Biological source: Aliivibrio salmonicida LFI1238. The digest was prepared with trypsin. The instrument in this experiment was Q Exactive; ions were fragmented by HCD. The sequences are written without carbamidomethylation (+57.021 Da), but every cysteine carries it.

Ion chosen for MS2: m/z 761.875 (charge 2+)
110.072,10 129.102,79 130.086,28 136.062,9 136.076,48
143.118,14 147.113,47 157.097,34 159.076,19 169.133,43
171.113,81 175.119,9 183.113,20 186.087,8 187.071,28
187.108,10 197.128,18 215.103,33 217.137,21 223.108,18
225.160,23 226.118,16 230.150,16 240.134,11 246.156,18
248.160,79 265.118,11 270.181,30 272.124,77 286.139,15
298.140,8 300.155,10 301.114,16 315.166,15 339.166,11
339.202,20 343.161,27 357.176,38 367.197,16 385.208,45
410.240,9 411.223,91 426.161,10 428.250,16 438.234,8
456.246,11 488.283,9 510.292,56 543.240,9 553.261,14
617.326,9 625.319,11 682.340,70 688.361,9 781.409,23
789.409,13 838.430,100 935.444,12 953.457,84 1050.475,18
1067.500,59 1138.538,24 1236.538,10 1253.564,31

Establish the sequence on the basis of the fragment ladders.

Precursor record: m/z 761.875 | charge 2+ | neutral mass 1521.735 Da.

y ladder, read from the C-terminal end, beginning with water plus a proton (19.018):
y1 147.113: +128.095 = K
y2 248.160: +101.047 = T
y3 411.223: +163.063 = Y
y4 510.292: +99.069 = V
y5 625.319: +115.027 = D
y6 682.340: +57.021 = G
y7 781.409: +99.069 = V
y8 838.430: +57.021 = G
y9 953.457: +115.027 = possibly D
y10 1067.500: +114.043 = N
y11 1138.538: +71.038 = A
y12 1253.564: +115.026 = D
End of the y ladder to MH+: 269.18 = perhaps L/I + R (order unknown)

Reading the b ions from the N-terminus, with a proton (1.007) as the start:
b2 171.113: +170.106 = perhaps A + V, or G + L/I (order unknown)
b3 270.181: +99.068 = V
b4 385.208: +115.027 = D
b5 456.246: +71.038 = A

These singly charged ions give only part of the sequence: [170.106 Da]VDAN[115.027 Da]GVGDVYTK.

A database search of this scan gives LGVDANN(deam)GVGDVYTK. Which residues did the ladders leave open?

The gap of 170.106 is LG, calculated 170.106.
The gap of 115.027 is N(deam), calculated 115.027.
Calculated mass 1521.731 Da; observed 1521.735 Da.

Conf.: 99%
Annotated peaks:
  147.113 y1
  248.160 y2
  411.223 y3
  510.292 y4
  625.319 y5
  682.340 y6
  781.409 y7
  838.430 y8
  953.457 y9
  1067.500 y10
  1138.538 y11
  1253.564 y12
  171.113 b2
  270.181 b3
  385.208 b4
  456.246 b5
  129.102 y1-H2O
  130.086 y1-NH3
  230.150 y2-H2O
  935.444 y9-H2O
  1050.475 y10-NH3
  1236.538 y12-NH3
  367.197 b4-H2O
  438.234 b5-H2O
  553.261 b6-NH3
  143.118 a2
  428.250 a5
  157.097 internal-GV
  159.076 internal-DA-CO
  186.087 internal-AN
  187.071 internal-DA
  187.108 internal-VD-CO
  215.103 internal-VD
  265.118 internal-YT
  272.124 internal-GVD
  286.139 internal-VDA
  301.114 internal-DAN
  343.161 internal-GVDA
  136.076 imm. Y